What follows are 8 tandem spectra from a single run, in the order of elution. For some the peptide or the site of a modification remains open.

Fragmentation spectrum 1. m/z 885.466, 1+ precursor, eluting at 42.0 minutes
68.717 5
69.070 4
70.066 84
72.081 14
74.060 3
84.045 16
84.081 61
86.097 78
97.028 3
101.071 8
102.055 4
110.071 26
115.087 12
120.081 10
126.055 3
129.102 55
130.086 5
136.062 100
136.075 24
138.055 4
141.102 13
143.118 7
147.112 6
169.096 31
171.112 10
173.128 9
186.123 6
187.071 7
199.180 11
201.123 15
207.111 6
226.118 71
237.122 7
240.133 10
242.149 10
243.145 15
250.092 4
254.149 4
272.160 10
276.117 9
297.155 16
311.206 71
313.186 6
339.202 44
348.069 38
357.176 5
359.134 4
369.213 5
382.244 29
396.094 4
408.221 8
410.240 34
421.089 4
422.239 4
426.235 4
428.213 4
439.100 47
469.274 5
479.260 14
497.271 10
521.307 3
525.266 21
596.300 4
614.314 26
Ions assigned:
276.12 → y3
614.31 → y7
201.12 → b2
272.16 → b3
369.21 → b4
497.27 → b6
187.07 → y2-18
428.21 → y5-18
596.30 → y7-18
422.24 → b5-18
479.26 → b6-18
173.13 → a2
469.27 → a6
226.12 → internal PAG
240.13 → internal APA
242.15 → internal AGI
297.16 → internal APAG
313.19 → internal AGIA
339.20 → internal PAGI
357.18 → internal GIAD
410.24 → internal PAGIA
525.27 → internal PAGIAD
70.07 → Imm-P
86.10 → Imm-L/I
Assignment: SLAPAGIADA, probability 99%

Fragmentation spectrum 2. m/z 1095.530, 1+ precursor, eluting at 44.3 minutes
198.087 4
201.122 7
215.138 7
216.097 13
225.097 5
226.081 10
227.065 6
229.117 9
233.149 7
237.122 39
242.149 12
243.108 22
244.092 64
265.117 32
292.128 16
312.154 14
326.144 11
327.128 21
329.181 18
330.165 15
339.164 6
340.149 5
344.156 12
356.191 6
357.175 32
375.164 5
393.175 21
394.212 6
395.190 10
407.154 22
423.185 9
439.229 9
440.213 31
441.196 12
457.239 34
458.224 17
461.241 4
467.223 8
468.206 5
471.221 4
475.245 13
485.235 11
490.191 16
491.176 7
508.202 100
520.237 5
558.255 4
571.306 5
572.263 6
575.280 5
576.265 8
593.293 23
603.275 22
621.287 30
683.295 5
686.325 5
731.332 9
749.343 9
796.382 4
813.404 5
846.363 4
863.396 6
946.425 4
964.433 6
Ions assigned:
233.15 → y2
475.25 → y4
265.12 → b2
393.18 → b3
508.20 → b4
621.29 → b5
749.34 → b6
964.43 → b8
215.14 → y2-18
329.18 → y3-18
457.24 → y4-18
458.22 → y4-17
571.31 → y5-17
813.40 → y7-18
490.19 → b4-18
491.18 → b4-17
603.28 → b5-18
731.33 → b6-18
846.36 → b7-17
946.43 → b8-18
237.12 → a2
593.29 → a5
198.09 → internal NT-18
201.12 → internal DI-28
216.10 → internal NT
229.12 → internal DI
242.15 → internal IQ
243.11 → internal QN
244.09 → internal QD
292.13 → internal YQ
326.14 → internal QNT-18
344.16 → internal QNT
356.19 → internal IQN
357.18 → internal QDI
407.15 → internal YQD
471.22 → internal DIQN
485.24 → internal QDIQ
520.24 → internal YQDI
Assignment: TYQDIQNTI, probability 99%

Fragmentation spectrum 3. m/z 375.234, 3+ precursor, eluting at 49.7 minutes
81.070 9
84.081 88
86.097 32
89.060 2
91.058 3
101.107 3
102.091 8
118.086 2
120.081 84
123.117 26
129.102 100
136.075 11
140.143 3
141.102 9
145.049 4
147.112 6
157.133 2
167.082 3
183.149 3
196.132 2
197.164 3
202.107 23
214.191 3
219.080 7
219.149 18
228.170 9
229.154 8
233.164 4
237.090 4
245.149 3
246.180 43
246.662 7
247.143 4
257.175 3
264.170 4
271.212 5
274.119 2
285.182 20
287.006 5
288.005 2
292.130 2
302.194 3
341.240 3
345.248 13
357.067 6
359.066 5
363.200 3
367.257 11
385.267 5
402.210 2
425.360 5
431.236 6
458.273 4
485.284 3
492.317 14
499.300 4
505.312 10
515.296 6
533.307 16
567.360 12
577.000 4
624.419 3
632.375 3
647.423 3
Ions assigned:
118.09 → y1
246.18 → y2
345.25 → y3
492.32 → y4
246.66 → y4^2+
533.31 → b5
632.38 → b6
228.17 → y2-18
229.15 → y2-17
458.27 → b4-18
515.30 → b5-18
101.11 → a1
214.19 → a2
505.31 → a5
274.12 → internal FSG-18
292.13 → internal FSG
84.08 → Imm-K-17
86.10 → Imm-L/I
120.08 → Imm-F
Assignment: KIFSGVFVKV, probability 99%

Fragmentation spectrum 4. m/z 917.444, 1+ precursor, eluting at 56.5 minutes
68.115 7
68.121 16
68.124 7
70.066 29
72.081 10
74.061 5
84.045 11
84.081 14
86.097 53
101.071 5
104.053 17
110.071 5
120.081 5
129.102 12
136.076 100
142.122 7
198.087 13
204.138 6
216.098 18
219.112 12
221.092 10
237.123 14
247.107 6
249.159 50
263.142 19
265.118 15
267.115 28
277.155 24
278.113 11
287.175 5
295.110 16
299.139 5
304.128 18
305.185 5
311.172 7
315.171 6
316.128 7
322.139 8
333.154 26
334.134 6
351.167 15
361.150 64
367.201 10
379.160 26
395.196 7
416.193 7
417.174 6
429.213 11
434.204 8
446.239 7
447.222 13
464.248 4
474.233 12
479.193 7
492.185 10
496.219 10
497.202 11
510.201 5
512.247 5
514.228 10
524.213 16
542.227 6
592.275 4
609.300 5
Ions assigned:
263.14 → y2
277.16 → b2
474.23 → b5-18
249.16 → a2
198.09 → internal GGT-18
216.10 → internal GGT
278.11 → internal YGG
304.13 → internal GTY-18
322.14 → internal GTY
379.16 → internal YGGT
74.06 → Imm-T
86.10 → Imm-L/I
104.05 → Imm-M
136.08 → Imm-Y
Assignment: IYGGTYML, probability 70%; or anything else, probability 30%

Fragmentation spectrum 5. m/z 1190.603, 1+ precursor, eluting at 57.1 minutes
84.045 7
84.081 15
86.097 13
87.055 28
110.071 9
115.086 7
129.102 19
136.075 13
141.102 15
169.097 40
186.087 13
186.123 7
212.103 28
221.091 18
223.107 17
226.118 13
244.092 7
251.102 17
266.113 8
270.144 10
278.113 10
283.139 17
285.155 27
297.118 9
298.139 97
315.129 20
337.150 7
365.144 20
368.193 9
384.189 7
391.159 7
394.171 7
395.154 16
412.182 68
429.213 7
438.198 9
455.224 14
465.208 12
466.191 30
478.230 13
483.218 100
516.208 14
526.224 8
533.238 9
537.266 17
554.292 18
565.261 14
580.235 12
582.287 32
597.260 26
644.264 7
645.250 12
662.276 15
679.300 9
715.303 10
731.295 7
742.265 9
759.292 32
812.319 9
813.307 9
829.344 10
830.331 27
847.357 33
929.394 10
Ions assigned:
251.10 → b2
365.14 → b3
533.24 → b5
662.28 → b6
847.36 → b8
516.21 → b5-17
644.26 → b6-18
645.25 → b6-17
759.29 → b7-17
829.34 → b8-18
830.33 → b8-17
929.39 → b9-17
223.11 → a2
337.15 → a3
283.14 → internal NPA
285.16 → internal NAV
297.12 → internal AEN-18
298.14 → internal PAE
315.13 → internal AEN
412.18 → internal NPAE
483.22 → internal PAENA
582.29 → internal PAENAV
84.05 → Imm-E-18
86.10 → Imm-L/I
87.06 → Imm-N
136.08 → Imm-Y
Assignment: SYNPAENAVLL, probability 99%

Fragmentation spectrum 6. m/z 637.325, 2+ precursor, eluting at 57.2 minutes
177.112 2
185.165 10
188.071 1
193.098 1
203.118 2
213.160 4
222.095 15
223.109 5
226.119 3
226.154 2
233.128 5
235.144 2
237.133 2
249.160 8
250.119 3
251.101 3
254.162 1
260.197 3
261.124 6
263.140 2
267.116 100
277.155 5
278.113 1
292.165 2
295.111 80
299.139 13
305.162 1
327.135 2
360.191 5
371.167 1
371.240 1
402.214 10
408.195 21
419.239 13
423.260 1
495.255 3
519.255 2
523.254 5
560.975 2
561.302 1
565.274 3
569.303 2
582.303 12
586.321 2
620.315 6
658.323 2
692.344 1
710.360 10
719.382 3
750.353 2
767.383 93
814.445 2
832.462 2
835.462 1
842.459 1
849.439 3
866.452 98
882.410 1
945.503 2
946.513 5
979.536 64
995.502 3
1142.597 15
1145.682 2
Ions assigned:
419.24 → y3
582.30 → y4
710.36 → y5
767.38 → y6
866.45 → y7
979.54 → y8
1142.60 → y9
295.11 → b2
408.20 → b3
692.34 → b6
305.16 → y2-17
402.21 → y3-17
565.27 → y4-17
750.35 → y6-17
267.12 → a2
185.17 → internal IV-28
213.16 → internal IV
233.13 → internal YP-28
249.16 → internal YI-28
254.16 → internal PR
261.12 → internal YP
277.16 → internal YI
Assignment: MYIVGQYPRF, probability 99%

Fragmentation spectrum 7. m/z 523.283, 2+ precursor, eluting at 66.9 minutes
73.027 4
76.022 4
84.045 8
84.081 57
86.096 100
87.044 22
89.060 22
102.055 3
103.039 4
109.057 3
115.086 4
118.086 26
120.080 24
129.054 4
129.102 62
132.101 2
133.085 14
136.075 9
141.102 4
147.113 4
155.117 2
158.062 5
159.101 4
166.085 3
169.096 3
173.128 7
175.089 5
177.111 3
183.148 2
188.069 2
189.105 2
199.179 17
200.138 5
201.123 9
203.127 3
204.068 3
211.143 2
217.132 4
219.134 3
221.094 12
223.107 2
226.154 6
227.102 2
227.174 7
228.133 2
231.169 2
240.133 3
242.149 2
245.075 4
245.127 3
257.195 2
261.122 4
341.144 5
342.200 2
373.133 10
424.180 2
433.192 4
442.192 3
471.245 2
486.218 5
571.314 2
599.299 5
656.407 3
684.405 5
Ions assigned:
118.09 → y1
221.09 → y2
227.17 → b2
342.20 → b3
471.25 → b4
599.30 → b5
199.18 → a2
373.13 → internal DEQ
486.22 → internal IDEQ
84.05 → Imm-E-18
86.10 → Imm-L/I
102.06 → Imm-E
Assignment: LIDEQILCV, probability 80%; or anything else, probability 20%

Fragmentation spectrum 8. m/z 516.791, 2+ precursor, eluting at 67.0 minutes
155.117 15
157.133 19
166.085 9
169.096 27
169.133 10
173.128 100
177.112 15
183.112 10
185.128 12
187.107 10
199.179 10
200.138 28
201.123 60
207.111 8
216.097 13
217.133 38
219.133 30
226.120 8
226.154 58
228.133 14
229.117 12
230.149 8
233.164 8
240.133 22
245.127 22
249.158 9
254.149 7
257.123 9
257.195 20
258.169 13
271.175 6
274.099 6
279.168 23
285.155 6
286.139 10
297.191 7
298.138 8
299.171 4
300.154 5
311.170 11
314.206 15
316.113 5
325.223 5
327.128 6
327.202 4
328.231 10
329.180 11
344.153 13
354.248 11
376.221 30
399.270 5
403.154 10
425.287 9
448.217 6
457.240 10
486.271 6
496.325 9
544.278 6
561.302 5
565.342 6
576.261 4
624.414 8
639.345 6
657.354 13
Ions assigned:
279.17 → y2
376.22 → y3
201.12 → b2
314.21 → b3
657.35 → b6
486.27 → y4-18
183.11 → b2-18
639.35 → b6-18
173.13 → a2
311.17 → internal LSQ-18
329.18 → internal LSQ
344.15 → internal SQQ
457.24 → internal LSQQ
Assignment: SLLSQQPFL, probability 70%; or anything else, probability 30%

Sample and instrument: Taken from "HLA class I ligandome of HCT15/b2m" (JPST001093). Sampled organism(s): Homo sapiens. These peptides were analyzed without prior protease digestion. The mass spectrometer used for acquisition was Q Exactive.